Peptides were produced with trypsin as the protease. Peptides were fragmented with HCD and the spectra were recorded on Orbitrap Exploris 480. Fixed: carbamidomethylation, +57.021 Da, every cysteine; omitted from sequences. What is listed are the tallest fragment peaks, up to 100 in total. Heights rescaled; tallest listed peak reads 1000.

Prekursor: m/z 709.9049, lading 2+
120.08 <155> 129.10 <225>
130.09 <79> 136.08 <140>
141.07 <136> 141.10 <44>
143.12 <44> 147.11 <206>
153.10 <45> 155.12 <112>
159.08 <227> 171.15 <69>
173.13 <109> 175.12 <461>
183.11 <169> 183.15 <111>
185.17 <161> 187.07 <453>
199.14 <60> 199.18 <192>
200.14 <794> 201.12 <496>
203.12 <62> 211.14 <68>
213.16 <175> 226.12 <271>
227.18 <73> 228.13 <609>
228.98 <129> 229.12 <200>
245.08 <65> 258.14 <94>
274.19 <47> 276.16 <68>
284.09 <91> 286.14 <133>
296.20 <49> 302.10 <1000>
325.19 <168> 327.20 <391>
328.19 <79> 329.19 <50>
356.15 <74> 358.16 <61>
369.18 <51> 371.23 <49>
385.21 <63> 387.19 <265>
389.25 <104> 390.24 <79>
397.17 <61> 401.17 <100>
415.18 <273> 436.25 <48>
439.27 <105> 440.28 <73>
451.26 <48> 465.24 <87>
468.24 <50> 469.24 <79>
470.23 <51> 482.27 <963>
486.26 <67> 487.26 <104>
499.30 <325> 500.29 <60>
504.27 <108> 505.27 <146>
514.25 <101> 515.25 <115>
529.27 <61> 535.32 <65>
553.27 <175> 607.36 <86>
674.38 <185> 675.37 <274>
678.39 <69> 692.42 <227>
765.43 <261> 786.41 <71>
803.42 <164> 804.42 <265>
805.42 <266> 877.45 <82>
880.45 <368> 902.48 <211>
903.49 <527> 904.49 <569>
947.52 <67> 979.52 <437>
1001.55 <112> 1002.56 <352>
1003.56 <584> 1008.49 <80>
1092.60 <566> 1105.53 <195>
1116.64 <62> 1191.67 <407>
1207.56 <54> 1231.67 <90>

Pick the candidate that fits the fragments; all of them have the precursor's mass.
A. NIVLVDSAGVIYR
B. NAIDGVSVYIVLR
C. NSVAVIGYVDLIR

Answer: A (NIVLVDSAGVIYR). Looking at matched b and y ions, we get 11 for A, 1 for B and 3 for C.

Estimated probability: 0.99
Peak annotations:
200.14 a2
228.13 b2
1092.60 y10
175.12 y1
979.52 y9
1191.67 y11
327.20 b3
880.45 y8
765.43 y7
136.08 Imm-Y
607.36 y5
678.39 y6
451.26 y3
Likely co-fragmented peptide: GEDIVVEGIDLEK, charge 2, m/z 708.37; its peaks: y1 147.11, b2 187.07, y2 276.16, b3 302.10, b4 415.18, y4 504.27, b5 514.25, y7 803.42, y8 902.48, y9 1001.55